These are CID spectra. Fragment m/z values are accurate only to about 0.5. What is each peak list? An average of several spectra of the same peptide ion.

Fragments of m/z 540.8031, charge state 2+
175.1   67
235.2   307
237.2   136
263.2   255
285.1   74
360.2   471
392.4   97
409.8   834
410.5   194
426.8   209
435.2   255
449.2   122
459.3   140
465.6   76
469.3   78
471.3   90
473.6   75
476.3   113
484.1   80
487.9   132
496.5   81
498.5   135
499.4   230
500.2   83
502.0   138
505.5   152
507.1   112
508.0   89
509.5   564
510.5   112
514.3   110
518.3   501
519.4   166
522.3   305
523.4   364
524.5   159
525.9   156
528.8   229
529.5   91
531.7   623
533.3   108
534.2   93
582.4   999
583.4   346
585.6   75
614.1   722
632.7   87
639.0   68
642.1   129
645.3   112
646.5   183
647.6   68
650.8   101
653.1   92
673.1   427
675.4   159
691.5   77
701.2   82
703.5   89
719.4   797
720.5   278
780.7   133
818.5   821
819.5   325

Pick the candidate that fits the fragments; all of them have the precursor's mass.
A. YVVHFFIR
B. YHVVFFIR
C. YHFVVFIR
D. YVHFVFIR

A
How many b and y ions match? 11 for A, 7 for B, 6 for C and 8 for D.

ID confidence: 0.99
Annotation:
175.1 → y1
235.2 → a2
263.2 → b2
360.2 → y5++
409.8 → y6++
435.2 → y3
459.3 → y7++
499.4 → b4
500.2 → b4 isotope
531.7 → precursor-H2O++
582.4 → y4
583.4 → y4 isotope
646.5 → b5
647.6 → b5 isotope
719.4 → y5
720.5 → y5 isotope
818.5 → y6
819.5 → y6 isotope